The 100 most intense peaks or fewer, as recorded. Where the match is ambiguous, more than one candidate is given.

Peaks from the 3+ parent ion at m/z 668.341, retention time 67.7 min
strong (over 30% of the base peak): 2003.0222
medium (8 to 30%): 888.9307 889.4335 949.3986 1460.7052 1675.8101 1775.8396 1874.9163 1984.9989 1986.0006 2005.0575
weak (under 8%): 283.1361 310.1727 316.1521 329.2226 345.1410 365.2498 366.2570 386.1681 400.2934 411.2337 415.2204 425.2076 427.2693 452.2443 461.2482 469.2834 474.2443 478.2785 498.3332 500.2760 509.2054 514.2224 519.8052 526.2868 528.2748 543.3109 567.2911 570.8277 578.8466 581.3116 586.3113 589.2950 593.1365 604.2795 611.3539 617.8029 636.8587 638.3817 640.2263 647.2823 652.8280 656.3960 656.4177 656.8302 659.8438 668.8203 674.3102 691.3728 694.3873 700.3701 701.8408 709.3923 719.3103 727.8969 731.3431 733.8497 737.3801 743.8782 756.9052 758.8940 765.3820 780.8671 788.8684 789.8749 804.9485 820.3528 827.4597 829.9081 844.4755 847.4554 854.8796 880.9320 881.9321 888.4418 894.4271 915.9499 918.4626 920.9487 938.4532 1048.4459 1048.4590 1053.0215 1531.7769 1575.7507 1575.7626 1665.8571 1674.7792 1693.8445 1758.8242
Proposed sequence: KVTVDINGKVETDMYYK
Probability: 99%
Could also be: none
Formula: C89H143N21O29S
Matched intensity: 55%
Bonds covered: 13 of 16
Protein's organism: Chryseobacterium nematophagum
Measured neutral mass: 2002.001 Da
Annotation: 310.17 [y2]; 316.15 [TVD internal]; 329.22 [b3]; 415.22 [VTVD internal]; 469.28 [b9-H2O²⁺]; 478.28 [b9²⁺]; 526.29 [b5-NH3]; 543.31 [b5]; 604.28 [y4]; 638.38 [b6-H2O]; 656.40 [b6]; 674.31 [y11²⁺]; 691.37 [b13-H2O²⁺]; 700.37 [b13²⁺]; 719.31 [y5]; 820.35 [y6]; 827.46 [b8]; 888.44 [y15²⁺]; 949.40 [y7]; 1048.46 [y8]; 1460.71 [y12]; 1575.75 [y13]; 1665.86 [a15]; 1674.78 [y14]; 1675.81 [b15-H2O]; 1693.84 [b15]; 1758.82 [y15-NH3]; 1775.84 [y15]; 1874.92 [y16]; 2003.02 [prec]

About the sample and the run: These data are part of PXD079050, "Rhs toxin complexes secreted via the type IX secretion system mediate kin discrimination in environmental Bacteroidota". Source organism: Chryseobacterium nematophagum. Recorded for this sample: material: culture supernatant (secreted proteins); genotype: wild type; time: overnight culture; extract: TCA precipitation. Proteins were cut into peptides with trypsin. Which instrument? timsTOF HT.